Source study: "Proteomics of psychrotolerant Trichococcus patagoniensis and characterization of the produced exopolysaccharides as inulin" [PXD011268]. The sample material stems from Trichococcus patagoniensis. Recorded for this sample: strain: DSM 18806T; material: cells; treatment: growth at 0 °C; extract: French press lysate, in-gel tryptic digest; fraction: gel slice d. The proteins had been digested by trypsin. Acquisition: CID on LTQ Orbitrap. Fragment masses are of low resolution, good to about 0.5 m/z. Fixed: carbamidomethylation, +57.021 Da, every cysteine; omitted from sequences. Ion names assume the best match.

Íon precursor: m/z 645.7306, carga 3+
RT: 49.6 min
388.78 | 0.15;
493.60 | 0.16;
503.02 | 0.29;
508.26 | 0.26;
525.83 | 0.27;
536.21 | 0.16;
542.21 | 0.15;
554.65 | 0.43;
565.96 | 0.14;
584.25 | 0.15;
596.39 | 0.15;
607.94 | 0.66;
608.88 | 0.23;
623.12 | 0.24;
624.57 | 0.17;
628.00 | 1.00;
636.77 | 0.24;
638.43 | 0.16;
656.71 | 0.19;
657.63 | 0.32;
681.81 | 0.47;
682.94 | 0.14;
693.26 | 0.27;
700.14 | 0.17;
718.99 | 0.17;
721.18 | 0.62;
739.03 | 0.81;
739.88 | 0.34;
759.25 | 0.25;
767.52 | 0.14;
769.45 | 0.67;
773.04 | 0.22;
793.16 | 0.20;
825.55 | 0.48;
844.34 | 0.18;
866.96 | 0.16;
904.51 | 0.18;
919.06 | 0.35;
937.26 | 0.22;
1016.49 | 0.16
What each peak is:
* 628.00 = y6
* 919.06 = y8
* 769.45 = y14 2+
* 1016.49 = b10
* 607.94 = b6 or y11 2+
* 721.18 = b7 or y13 2+
ID: LANVPILPVVYQGPLTLK
Estimated confidence: strong
Formula: C93H155N21O23
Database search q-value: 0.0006
From protein: 1-acyl-sn-glycerol-3-phosphate acyltransferase (C8U37_10917, A0A2T5IKB8)
Location: 132-149
Taxon: Trichococcus patagoniensis
Neutral mass: 1934.170 Da
Order taken from the database: L1-V4, P5-V10, Y11-Q12, G13-K18